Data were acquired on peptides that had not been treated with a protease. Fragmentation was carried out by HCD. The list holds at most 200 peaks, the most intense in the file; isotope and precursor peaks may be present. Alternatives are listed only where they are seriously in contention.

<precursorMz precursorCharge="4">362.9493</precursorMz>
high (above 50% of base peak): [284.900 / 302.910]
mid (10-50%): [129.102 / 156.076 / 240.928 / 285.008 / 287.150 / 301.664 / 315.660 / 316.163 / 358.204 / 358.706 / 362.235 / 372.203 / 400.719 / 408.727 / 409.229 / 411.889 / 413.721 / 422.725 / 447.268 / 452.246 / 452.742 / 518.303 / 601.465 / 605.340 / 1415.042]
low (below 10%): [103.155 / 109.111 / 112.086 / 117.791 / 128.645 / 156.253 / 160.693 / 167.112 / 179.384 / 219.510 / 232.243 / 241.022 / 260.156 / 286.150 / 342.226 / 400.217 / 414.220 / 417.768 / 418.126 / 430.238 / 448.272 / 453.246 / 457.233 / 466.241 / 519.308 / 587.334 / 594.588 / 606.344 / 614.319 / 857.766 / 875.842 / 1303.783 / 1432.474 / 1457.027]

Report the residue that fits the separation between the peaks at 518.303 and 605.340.
For a gap of 87.037, the match is serine (S), with residue mass 87.032.

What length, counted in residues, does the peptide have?
13 residues.

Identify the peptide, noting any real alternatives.
REMRGLTSAGRKS
Match confidence: 99%

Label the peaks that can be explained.
112.09: imm. R-NH3 | 286.15: b2 | 287.15: b4(2+) | 315.66: b5(2+) | 316.16: b5(2+) isotope | 342.23: internal-GRK | 372.20: b6(2+) | 413.72: b7-H2O(2+) | 414.22: b7-H2O(2+) isotope | 422.73: b7(2+) | 430.24: y4-NH3 | 447.27: y4 | 448.27: y4 isotope | 457.23: b8-H2O(2+) | 466.24: b8(2+) | 518.30: y5 | 519.31: y5 isotope | 587.33: y6-H2O | 605.34: y6 | 606.34: y6 isotope

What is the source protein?
Large ribosomal subunit protein eL15 (RPL15, P61313), residues 159 to 171.

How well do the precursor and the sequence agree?
The m/z calculates to 362.9492, so the error is +0.2 ppm.